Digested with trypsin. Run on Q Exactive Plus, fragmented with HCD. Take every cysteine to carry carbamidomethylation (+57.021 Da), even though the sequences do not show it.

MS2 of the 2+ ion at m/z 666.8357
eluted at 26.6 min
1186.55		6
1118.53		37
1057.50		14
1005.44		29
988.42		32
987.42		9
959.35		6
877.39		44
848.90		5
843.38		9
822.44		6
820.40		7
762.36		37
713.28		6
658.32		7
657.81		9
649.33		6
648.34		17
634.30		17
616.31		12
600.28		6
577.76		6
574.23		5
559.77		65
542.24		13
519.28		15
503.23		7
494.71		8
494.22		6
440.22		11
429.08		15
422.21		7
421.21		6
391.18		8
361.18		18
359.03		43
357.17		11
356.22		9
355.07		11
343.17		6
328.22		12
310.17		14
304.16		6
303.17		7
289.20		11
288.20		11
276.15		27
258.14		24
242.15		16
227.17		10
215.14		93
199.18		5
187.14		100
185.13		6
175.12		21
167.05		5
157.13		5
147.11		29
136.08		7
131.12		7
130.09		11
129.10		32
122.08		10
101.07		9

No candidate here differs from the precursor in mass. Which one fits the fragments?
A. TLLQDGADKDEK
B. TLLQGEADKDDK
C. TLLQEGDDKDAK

TLLQDGADKDEK, listed as A. Count the b and y ions that match: 16 for A, 10 for B and 10 for C.

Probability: 0.99
Fragment assignments: 187.14 (a2); 215.14 (b2); 559.77 (y10(2+)); 877.39 (y8); 1118.53 (y10); 762.36 (y7); 129.10 (y1-H2O); 988.42 (y9-NH3); 1005.44 (y9); 147.11 (y1); 276.15 (y2); 258.14 (y2-H2O); 634.30 (y5); 242.15 (internal LQ); 519.28 (y4); 1057.50 (b10); 328.22 (b3); 616.31 (y11(2+)); 357.17 (internal LQD); 130.09 (y1-NH3); 227.17 (internal LL); 101.07 (Q immonium); 987.42 (y9-H2O); 391.18 (y3); 494.71 (y9-NH3(2+)); 658.32 (parent-NH3(2+)); 503.23 (y9(2+)); 494.22 (y9-H2O(2+)); 1186.55 (b11); 199.18 (internal LL-CO)